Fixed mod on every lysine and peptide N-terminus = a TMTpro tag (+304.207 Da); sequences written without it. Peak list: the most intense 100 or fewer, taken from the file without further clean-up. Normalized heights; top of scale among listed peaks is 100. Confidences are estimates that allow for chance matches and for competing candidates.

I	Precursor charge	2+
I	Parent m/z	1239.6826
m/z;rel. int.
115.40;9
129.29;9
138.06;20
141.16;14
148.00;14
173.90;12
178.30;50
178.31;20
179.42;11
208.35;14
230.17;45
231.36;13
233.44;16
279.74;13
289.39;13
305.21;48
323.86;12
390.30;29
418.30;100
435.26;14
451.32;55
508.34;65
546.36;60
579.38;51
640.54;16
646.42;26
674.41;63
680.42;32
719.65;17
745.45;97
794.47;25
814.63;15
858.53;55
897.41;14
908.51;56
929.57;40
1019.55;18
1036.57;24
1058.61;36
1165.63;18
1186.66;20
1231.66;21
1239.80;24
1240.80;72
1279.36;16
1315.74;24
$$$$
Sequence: LQQALAEQQQQNNTAGK 99%
Modifications: only the fixed ones
Monoisotopic mass: 2477.3483 Da
Bond coverage: 15 of 16
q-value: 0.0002
From protein: Mediator of RNA polymerase II transcription subunit 31 (Med31, Q9CXU1)
Protein's organism: Mus musculus
Neutral mass: 2477.351 Da
Order not shown by the fragments: none
Fragment ions:
b1+: 418.30
b4+: 745.45
y2+: 508.34
b3+: 674.41
b2+: 546.36
y6+: 908.51
b5+: 858.53
y1+: 451.32
y3+: 579.38
intact tag: 305.21
b6+: 929.57
b7+: 1058.61
y4+: 680.42
a1+: 390.30
a3+: 646.42
y5+: 794.47
y7+: 1036.57
b8+: 1186.66
y7-NH3+: 1019.55

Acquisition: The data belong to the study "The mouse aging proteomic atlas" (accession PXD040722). Sample from Mus musculus. enzyme=trypsin. Note that the instrument was Orbitrap Fusion Lumos.